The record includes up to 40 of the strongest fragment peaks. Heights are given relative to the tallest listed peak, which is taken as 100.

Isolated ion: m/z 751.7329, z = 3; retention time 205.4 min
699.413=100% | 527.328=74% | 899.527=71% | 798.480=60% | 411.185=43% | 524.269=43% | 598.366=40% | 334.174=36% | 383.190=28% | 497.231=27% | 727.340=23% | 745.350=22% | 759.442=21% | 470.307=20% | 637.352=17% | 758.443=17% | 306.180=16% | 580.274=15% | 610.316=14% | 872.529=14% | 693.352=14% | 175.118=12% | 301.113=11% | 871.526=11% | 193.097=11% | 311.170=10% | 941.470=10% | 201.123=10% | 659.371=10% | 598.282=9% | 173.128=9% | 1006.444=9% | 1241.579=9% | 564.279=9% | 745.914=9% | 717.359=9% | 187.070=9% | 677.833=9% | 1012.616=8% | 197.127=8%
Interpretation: [Carbamidomethyl]-LYYTFPVGENLTVTAGPVVR (70%) / other (30%)
Neutral mass: 2252.177 Da
Matched peaks: internal TV-CO at 173.13; y(1) at 175.12; internal GE at 187.07; internal PV at 197.13; internal TV at 201.12; internal GEN at 301.11; a(2) at 306.18; b(2) at 334.17; internal PVGE at 383.19; y(4) at 470.31; internal PVGEN at 497.23; y(5) at 527.33; b(4)-H2O at 580.27; b(4) at 598.28; y(6) at 598.37; internal PVGENL at 610.32; y(7) at 699.41; a(5) at 717.36; b(5)-H2O at 727.34; b(5) at 745.35; y(15)-H2O++ at 745.91; y(8) at 798.48; y(9) at 899.53; b(7) at 941.47; y(10) at 1012.62; b(10) at 1241.58

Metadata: Conditions of this sample: organism: Synechococcus; treatment: cyanophage infection. Proteins were subjected to digestion with trypsin. The instrument was Q Exactive, and the fragmentation method was HCD.